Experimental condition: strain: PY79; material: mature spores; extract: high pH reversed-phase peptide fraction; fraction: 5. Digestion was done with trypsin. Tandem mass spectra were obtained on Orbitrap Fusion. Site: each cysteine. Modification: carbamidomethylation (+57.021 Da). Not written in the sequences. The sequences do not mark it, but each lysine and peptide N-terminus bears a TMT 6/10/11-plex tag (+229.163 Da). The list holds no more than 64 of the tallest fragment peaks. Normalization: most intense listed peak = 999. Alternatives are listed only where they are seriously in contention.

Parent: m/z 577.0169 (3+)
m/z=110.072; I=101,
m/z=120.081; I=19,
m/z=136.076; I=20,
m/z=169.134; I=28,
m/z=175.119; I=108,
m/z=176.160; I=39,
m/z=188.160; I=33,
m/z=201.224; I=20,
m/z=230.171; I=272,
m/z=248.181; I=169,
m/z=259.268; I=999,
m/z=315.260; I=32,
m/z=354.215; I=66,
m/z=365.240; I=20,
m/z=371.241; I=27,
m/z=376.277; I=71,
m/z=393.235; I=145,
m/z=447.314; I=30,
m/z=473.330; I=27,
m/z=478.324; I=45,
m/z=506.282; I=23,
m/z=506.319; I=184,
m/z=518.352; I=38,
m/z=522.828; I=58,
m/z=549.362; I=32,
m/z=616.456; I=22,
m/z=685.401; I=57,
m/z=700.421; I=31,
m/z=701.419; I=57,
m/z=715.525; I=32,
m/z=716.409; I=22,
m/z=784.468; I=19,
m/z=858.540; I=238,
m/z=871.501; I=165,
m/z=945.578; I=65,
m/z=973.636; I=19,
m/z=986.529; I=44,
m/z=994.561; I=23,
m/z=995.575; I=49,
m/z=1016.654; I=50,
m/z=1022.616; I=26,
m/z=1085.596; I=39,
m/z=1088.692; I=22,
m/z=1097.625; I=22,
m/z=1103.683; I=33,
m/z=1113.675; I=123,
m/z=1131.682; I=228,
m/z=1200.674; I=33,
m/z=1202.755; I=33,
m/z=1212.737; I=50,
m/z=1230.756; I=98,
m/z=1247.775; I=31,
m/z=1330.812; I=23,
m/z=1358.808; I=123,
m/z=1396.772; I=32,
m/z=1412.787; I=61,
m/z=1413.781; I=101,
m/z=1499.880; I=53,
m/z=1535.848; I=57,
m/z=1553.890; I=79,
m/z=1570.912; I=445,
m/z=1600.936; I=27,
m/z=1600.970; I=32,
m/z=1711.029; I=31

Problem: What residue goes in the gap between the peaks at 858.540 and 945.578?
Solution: The difference is 87.038, which corresponds to serine (S), residue mass 87.032.

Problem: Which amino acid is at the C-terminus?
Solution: R, arginine.

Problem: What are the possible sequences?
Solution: GKVDSVSVQPVR
Certainty: 0.99

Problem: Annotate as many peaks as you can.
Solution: y_1 +R = 175.119; y_3 +PV = 371.241; y_6 +SVQ = 685.401; y_7 +V = 784.468; y_8 +S = 871.501; y_9 +D = 986.529; y_10 +V = 1085.596; b_4 = 858.540; b_5 +S = 945.578; b_6 2+ +V = 522.828; b_7 +S = 1131.682; b_8 +V = 1230.756; b_9 +Q = 1358.808; y_3-NH3 = 354.215; b_7-H2O = 1113.675; b_8-H2O = 1212.737; a_2 = 616.456; a_3 = 715.525; a_7 = 1103.683; a_8 = 1202.755; a_9 = 1330.812; whole tag = 230.171